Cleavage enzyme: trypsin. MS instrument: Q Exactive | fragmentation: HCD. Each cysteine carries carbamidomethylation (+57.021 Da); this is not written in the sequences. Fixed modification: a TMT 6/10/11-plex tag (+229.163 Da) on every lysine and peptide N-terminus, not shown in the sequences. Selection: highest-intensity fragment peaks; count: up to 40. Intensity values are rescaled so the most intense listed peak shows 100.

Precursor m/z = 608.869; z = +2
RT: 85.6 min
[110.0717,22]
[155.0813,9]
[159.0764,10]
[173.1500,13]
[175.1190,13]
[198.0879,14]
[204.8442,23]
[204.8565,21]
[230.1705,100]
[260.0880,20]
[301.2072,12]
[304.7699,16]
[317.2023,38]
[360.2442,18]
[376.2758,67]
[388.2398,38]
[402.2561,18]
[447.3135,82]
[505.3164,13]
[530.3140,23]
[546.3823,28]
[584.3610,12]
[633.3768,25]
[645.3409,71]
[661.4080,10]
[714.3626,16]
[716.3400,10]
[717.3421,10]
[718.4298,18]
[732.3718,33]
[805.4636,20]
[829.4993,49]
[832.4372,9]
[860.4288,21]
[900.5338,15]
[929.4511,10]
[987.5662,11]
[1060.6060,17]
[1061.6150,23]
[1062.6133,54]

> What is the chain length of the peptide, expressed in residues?
The peptide has 8 residues.

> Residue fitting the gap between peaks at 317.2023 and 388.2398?
Peak-to-peak difference 71.0375; matches alanine (A), residue mass 71.0371.

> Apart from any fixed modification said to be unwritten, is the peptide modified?
Nope.

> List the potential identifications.
  SAPVGAEK	98%

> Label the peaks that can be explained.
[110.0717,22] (unassigned)
[155.0813,9] (unassigned)
[159.0764,10] (unassigned)
[173.1500,13] (unassigned)
[175.1190,13] (unassigned)
[198.0879,14] (unassigned)
[204.8442,23] (unassigned)
[204.8565,21] (unassigned)
[230.1705,100] (tag ion)
[260.0880,20] (unassigned)
[301.2072,12] (unassigned)
[304.7699,16] (unassigned)
[317.2023,38] (b1)
[360.2442,18] (a2)
[376.2758,67] (y1)
[388.2398,38] (b2)
[402.2561,18] (unassigned)
[447.3135,82] (unassigned)
[505.3164,13] (y2)
[530.3140,23] (unassigned)
[546.3823,28] (unassigned)
[584.3610,12] (b4)
[633.3768,25] (y4)
[645.3409,71] (unassigned)
[661.4080,10] (unassigned)
[714.3626,16] (unassigned)
[716.3400,10] (unassigned)
[717.3421,10] (unassigned)
[718.4298,18] (unassigned)
[732.3718,33] (unassigned)
[805.4636,20] (unassigned)
[829.4993,49] (y6)
[832.4372,9] (unassigned)
[860.4288,21] (unassigned)
[900.5338,15] (y7)
[929.4511,10] (unassigned)
[987.5662,11] (unassigned)
[1060.6060,17] (unassigned)
[1061.6150,23] (unassigned)
[1062.6133,54] (unassigned)

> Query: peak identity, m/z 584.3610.
Peak m/z 584.3610 -> b4: the first 4 residues (SAPV), charge 1+.